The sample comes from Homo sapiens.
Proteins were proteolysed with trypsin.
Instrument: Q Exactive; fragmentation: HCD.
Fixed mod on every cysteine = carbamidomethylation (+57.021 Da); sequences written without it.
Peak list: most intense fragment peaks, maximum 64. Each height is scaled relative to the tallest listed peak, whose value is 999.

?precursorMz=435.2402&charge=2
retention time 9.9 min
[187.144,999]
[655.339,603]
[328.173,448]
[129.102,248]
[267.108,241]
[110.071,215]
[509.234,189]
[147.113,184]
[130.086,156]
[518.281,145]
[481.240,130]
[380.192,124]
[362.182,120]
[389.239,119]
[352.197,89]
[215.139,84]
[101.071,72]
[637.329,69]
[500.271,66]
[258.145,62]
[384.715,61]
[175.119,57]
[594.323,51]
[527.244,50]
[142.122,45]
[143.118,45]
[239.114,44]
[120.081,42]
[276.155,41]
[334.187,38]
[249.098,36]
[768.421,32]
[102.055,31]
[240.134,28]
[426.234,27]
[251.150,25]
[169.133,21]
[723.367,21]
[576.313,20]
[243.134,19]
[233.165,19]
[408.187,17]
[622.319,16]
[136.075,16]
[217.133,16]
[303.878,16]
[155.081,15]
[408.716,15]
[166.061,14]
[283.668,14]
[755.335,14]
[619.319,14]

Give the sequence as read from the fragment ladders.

The neutral mass is 868.466 Da for the 2+ precursor at m/z 435.2402.

y ladder (C-terminus first), start = water + proton (19.018):
y1 147.113: +128.095 = K
y2 276.155: +129.042 = E
y3 389.239: +113.084 = L/I
y4 518.281: +129.042 = E
y5 655.339: +137.058 = H
y6 768.421: +113.082 = L/I
Delta mass, final y ion to intact peptide (MH+): 101.05 = T

For the b series, read from the N-terminus and start from a proton (1.007):
b2 215.139: +214.132 = possibly L/I + T (order not shown)
b3 352.197: +137.058 = H
b4 481.240: +129.043 = E
b5 594.323: +113.083 = L/I
b6 723.367: +129.044 = E
Interval from the last b ion to the full peptide (MH+ less H2O): 128.10 = K

So the match is TIHELEK, and its mass works out to 868.465 Da. These steps cannot tell L from I.

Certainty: very high, 99%
Fragment assignments: 147.113 y1; 276.155 y2; 389.239 y3; 518.281 y4; 655.339 y5; 328.173 y5++; 768.421 y6; 384.715 y6++; 215.139 b2; 352.197 b3; 481.240 b4; 594.323 b5; 723.367 b6; 129.102 y1-H2O; 130.086 y1-NH3; 258.145 y2-H2O; 500.271 y4-H2O; 637.329 y5-H2O; 334.187 b3-H2O; 576.313 b5-H2O; 187.144 a2; 426.234 precursor-H2O++; 239.114 int(HE-CO); 243.134 int(EL); 249.098 int(HE-H2O); 251.150 int(IH); 267.108 int(HE); 362.182 int(IHE-H2O); 380.192 int(IHE); 509.234 int(HELE); 102.055 immonium E; 110.071 immonium H